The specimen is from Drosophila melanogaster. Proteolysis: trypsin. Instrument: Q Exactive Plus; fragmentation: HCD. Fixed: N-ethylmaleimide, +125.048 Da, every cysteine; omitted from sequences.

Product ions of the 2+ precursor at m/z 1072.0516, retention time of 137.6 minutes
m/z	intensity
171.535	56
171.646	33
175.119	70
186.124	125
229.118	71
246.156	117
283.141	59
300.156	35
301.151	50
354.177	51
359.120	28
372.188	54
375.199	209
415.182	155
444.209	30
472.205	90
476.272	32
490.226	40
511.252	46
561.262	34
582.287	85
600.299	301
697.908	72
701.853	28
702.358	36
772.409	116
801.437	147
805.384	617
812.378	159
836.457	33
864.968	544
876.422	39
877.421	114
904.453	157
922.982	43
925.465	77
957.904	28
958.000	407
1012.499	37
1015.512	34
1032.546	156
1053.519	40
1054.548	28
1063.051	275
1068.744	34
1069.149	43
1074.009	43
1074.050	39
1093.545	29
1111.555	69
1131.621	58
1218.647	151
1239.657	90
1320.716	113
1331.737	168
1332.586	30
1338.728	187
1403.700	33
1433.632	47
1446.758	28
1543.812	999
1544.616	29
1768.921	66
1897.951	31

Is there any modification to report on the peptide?
Negative.

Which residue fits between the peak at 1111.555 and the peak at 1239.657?
The step is 128.102; lysine (K) has residue mass 128.095 and matches it.

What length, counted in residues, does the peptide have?
20 residues long.

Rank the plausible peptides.
LDADGKPDLSVKVPFADEAR
Posterior probability: 0.99

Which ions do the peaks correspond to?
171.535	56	?
171.646	33	?
175.119	70	y1
186.124	125	GK internal
229.118	71	b2
246.156	117	y2
283.141	59	?
300.156	35	b3
301.151	50	DGK internal
354.177	51	?
359.120	28	DADG internal
372.188	54	ADGK internal
375.199	209	y3
415.182	155	b4
444.209	30	a5
472.205	90	b5
476.272	32	?
490.226	40	y4
511.252	46	?
561.262	34	y5
582.287	85	b6-H2O
600.299	301	b6
697.908	72	?
701.853	28	?
702.358	36	?
772.409	116	y14++
801.437	147	?
805.384	617	y7
812.378	159	b8
836.457	33	y15++
864.968	544	y16++
876.422	39	?
877.421	114	?
904.453	157	y8
922.982	43	?
925.465	77	b9
957.904	28	?
958.000	407	y18++
1012.499	37	b10
1015.512	34	y19++
1032.546	156	y9
1053.519	40	?
1054.548	28	?
1063.051	275	precursor-H2O++
1068.744	34	?
1069.149	43	?
1074.009	43	?
1074.050	39	?
1093.545	29	b11-H2O
1111.555	69	b11
1131.621	58	y10
1218.647	151	y11
1239.657	90	b12
1320.716	113	b13-H2O
1331.737	168	y12
1332.586	30	?
1338.728	187	b13
1403.700	33	?
1433.632	47	?
1446.758	28	y13
1543.812	999	y14
1544.616	29	?
1768.921	66	b17
1897.951	31	b18

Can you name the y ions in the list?
y1, y2, y3, y4, y5, y7, y8, y9, y10, y11, y12, y13, y14, y15, y16, y18 and y19.